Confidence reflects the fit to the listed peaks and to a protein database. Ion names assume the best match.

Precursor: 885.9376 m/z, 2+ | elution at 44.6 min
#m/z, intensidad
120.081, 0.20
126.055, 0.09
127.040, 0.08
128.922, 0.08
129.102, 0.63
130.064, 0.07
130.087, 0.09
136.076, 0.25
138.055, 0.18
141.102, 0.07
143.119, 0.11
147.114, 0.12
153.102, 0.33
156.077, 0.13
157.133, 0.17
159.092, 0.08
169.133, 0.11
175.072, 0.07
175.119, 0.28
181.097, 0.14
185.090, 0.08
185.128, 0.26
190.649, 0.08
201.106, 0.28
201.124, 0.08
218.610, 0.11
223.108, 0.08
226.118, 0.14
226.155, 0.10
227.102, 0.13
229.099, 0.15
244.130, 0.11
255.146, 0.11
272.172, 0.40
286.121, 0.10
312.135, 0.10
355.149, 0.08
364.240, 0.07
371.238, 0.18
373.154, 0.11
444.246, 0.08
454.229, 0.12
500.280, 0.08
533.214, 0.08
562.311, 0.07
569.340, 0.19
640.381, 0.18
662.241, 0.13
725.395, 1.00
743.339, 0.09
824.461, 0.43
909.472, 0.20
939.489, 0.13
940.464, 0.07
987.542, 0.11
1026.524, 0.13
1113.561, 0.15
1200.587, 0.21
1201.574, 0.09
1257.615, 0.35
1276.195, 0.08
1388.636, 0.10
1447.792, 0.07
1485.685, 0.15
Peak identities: a2 (157.13) | int(SS) (175.07) | y1 (175.12) | b2 (185.13) | int(PM-28) (201.11) | int(PQ) (226.12) | int(PM) (229.10) | y2-17 (255.15) | y2 (272.17) | int(PMG) (286.12) | y3 (371.24) | int(PMGS) (373.15) | int(VPQE) (454.23) | y4 (500.28) | y6 (725.40) | y14^2 (743.34) | y7 (824.46) | y8 (939.49) | y9 (1026.52) | y10 (1113.56) | y11 (1200.59) | y12 (1257.62) | y13 (1388.64) | y14 (1485.69)
Proposed sequence: LATPMGSSSDVPQEVPR
Match probability: 0.99
Chemical formula: C74H123N21O27S
Explained intensity: 50%
Backbone bonds with an ion: 14 of 16

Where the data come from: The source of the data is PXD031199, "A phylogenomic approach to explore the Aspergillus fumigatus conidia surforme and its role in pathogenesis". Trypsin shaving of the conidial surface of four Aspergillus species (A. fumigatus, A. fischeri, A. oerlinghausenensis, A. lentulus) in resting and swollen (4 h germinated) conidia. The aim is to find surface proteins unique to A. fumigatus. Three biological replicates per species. The sample was digested using trypsin. Mass spectrometer: Q Exactive HF.